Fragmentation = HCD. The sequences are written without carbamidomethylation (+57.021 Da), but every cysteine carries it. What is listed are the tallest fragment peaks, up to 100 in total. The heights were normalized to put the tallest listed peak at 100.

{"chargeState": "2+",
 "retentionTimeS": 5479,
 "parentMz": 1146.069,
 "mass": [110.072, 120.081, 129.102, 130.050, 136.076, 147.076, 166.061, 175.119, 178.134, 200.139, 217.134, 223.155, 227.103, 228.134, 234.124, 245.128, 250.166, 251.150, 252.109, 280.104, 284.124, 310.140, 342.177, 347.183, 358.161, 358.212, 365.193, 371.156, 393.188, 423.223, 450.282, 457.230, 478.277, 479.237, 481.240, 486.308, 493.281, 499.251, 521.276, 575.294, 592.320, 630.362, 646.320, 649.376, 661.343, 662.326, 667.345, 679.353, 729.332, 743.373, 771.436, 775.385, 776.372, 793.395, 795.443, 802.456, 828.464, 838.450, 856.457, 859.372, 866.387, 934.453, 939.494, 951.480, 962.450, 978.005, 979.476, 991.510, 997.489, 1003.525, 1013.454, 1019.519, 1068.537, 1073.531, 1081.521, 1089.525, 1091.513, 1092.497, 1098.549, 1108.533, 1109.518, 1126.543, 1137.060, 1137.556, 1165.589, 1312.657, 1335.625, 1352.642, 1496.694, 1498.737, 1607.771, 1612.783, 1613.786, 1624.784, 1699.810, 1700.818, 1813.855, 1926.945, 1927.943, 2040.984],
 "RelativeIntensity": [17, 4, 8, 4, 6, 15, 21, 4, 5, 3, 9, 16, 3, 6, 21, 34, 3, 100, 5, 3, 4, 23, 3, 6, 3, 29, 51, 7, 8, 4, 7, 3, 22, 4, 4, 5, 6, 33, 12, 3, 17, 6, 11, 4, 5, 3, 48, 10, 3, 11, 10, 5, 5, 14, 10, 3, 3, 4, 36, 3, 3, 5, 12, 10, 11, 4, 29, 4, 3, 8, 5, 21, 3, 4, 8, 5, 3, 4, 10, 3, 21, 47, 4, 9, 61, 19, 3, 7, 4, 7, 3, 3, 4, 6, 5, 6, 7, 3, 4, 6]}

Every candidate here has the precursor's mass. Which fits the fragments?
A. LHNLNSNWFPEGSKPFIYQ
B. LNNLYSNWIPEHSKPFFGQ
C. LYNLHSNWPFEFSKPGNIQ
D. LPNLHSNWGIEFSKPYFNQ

A
b and y ion matches: 27 for A, 4 for B, 3 for C and 3 for D.

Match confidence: 99%
Peaks accounted for:
H immonium: 110.072
F immonium: 120.081
y1-NH3: 130.050
Y immonium: 136.076
y1: 147.076
internal-NL-CO: 200.139
internal-FP-CO: 217.134
a2: 223.155
internal-PE: 227.103
internal-NL: 228.134
internal-FP: 245.128
b2: 251.150
internal-HN: 252.109
internal-PEG: 284.124
y2: 310.140
internal-NLN: 342.177
b3-H2O: 347.183
internal-PFI: 358.212
b3: 365.193
internal-PEGS: 371.156
y3: 423.223
a4: 450.282
b4: 478.277
internal-HNLN: 479.237
internal-KPFI: 486.308
internal-PEGSK: 499.251
internal-PFIY: 521.276
b5-NH3: 575.294
b5: 592.320
b6-H2O: 661.343
b6-NH3: 662.326
y5: 667.345
b6: 679.353
b7-H2O: 775.385
b7-NH3: 776.372
b7: 793.395
y6: 795.443
y8: 939.494
a8: 951.480
b8-NH3: 962.450
b8: 979.476
y9: 1068.537
y18++: 1089.525
a9: 1098.549
b9-H2O: 1108.533
b9-NH3: 1109.518
b9: 1126.543
prec-H2O++: 1137.060
prec-NH3++: 1137.556
y10: 1165.589
y11: 1312.657
b11: 1352.642
b13: 1496.694
y12: 1498.737
b14-NH3: 1607.771
y13: 1612.783
y13 isotope: 1613.786
b14: 1624.784
y14: 1699.810
y14 isotope: 1700.818
y15: 1813.855
y16: 1926.945
y16 isotope: 1927.943
y17: 2040.984